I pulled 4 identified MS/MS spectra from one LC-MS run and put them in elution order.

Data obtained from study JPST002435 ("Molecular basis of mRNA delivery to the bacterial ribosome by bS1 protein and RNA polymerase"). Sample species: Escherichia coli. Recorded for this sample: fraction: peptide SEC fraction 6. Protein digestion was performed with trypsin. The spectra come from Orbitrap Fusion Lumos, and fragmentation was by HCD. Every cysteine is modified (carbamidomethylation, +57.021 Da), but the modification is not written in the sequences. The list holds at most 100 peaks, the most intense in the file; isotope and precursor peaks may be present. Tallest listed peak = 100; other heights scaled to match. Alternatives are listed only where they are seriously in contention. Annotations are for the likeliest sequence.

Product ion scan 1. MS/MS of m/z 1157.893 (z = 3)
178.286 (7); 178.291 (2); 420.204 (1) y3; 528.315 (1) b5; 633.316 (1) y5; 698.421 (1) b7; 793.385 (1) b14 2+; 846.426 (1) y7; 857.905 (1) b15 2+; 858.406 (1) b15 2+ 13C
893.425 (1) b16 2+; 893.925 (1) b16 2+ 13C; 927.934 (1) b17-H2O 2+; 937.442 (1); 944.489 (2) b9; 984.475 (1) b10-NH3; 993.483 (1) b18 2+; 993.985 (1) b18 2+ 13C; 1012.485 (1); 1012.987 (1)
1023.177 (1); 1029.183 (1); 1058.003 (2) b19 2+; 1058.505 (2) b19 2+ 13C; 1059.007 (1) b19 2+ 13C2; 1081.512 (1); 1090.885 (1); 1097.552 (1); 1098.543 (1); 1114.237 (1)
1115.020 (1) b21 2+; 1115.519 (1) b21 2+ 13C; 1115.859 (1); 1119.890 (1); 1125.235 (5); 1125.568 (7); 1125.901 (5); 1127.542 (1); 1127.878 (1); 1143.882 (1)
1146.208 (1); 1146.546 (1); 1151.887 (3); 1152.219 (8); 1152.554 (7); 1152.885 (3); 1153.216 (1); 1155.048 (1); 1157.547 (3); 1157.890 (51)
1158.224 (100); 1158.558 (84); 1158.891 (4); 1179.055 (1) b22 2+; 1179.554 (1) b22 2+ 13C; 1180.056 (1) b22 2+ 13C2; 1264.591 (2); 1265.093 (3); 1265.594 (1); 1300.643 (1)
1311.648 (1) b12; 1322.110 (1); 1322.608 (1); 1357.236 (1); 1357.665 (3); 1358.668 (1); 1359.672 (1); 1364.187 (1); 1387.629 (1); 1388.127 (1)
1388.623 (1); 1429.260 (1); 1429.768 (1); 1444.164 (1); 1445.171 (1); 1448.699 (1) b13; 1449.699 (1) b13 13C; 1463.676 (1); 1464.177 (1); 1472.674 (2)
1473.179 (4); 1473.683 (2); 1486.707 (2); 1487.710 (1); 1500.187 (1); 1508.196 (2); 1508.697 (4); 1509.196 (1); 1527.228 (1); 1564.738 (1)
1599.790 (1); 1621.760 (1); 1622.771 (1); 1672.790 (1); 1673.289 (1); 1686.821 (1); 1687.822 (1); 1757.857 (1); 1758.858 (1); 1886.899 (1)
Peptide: KTNLAGLMDGYFHHEASIEGGQH[+15.9949]LNVNVMNR at M+3
Estimated probability: 0.99
Share of listed intensity explained: 7%
Species: Escherichia coli

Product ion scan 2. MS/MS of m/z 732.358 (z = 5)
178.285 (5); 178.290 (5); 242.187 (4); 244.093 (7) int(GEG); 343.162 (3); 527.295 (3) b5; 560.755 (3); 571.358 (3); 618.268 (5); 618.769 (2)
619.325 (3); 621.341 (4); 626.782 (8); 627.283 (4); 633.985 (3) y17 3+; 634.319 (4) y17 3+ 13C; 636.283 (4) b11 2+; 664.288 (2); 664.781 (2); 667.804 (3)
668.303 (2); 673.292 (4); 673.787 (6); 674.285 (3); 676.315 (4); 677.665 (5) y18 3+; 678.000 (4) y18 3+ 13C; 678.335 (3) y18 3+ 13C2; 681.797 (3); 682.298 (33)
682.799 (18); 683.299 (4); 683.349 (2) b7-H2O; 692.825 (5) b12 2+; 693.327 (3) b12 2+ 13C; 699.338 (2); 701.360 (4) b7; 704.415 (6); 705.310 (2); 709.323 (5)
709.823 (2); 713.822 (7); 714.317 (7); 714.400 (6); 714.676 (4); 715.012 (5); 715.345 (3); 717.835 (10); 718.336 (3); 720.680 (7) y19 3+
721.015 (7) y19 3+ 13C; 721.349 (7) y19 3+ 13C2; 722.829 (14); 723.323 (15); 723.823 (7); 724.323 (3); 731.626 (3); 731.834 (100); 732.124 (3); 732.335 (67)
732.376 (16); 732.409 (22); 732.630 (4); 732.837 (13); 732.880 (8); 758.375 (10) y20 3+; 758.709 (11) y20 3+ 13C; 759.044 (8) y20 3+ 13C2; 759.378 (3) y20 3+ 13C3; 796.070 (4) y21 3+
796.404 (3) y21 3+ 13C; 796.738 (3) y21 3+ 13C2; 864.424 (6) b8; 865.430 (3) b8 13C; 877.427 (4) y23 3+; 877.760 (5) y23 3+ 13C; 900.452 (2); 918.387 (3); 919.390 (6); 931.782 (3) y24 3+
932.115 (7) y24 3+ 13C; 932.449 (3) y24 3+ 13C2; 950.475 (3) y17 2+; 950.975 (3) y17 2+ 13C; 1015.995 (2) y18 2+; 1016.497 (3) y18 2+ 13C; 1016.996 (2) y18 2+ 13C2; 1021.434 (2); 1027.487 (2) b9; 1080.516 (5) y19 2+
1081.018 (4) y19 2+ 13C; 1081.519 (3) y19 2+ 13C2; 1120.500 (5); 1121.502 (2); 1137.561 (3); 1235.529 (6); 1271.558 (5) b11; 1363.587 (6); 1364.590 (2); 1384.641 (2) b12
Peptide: RAEGISSYYDELIEMTSYWHLLGEGTHTVNGK at M+1
Estimated probability: 0.90
Share of listed intensity explained: 26%
Species: Escherichia coli

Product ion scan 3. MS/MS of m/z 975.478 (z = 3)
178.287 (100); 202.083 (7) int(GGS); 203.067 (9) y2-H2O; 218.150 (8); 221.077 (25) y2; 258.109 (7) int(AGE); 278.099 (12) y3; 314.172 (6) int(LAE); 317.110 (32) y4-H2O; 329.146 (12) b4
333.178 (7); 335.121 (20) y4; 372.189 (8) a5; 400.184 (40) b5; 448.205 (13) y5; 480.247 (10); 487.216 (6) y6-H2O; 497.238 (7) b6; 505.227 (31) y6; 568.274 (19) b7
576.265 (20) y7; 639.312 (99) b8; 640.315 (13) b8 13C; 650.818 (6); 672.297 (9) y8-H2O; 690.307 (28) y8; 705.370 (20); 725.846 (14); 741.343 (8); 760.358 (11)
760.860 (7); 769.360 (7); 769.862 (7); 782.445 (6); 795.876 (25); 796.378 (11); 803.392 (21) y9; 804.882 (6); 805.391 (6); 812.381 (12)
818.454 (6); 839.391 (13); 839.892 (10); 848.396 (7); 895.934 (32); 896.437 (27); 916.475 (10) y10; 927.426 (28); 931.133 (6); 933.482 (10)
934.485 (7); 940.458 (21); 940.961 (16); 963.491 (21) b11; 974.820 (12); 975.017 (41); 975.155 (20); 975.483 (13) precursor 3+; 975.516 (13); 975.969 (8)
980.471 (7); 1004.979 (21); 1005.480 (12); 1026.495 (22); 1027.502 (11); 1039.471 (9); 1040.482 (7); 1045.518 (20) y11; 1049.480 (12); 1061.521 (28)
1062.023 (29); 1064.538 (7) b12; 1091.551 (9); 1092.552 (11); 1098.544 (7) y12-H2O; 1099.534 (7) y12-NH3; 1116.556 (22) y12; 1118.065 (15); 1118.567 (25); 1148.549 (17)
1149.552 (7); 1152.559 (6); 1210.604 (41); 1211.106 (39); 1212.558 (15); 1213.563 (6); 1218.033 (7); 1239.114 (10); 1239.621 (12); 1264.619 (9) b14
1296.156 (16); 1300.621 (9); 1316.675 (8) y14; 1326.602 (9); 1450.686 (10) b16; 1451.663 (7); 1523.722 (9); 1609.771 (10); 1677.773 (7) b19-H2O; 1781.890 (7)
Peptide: AAGEAPAAPQVTAEDASASLAELLNAGLGGSD
Estimated probability: 0.99
Share of listed intensity explained: 37%
Species: Escherichia coli
Peptide ends: one end was not made by the enzyme

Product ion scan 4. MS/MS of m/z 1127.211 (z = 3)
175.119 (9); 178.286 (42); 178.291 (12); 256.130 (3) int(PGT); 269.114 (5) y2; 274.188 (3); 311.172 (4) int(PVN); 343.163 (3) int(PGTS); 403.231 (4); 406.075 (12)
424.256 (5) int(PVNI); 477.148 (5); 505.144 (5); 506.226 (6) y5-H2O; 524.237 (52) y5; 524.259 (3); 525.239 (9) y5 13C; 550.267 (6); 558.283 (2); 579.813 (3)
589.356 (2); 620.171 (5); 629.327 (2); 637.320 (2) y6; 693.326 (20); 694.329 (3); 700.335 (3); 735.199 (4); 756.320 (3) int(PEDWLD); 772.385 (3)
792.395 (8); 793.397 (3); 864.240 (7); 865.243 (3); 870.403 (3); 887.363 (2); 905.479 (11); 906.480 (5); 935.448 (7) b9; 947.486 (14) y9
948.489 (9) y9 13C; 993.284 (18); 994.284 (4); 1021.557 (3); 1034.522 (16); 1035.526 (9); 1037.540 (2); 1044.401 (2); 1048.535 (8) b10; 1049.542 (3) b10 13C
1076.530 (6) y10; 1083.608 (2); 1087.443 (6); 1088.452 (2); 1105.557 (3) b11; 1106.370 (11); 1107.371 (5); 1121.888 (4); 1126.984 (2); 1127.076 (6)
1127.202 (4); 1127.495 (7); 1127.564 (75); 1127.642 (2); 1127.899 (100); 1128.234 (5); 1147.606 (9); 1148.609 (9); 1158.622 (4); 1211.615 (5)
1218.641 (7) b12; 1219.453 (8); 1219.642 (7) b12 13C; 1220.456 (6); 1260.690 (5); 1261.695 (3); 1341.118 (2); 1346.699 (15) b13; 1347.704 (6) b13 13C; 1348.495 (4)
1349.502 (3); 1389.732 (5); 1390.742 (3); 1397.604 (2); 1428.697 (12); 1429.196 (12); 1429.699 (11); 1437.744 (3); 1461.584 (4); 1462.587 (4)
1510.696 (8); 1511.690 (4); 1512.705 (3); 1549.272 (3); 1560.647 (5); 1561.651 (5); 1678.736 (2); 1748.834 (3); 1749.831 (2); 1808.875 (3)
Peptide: YIADSNSALLGLQPEDWLDMAEPVNIPGTSY
Estimated probability: 0.90
Share of listed intensity explained: 22%
Species: Escherichia coli
Peptide ends: one end was not made by the enzyme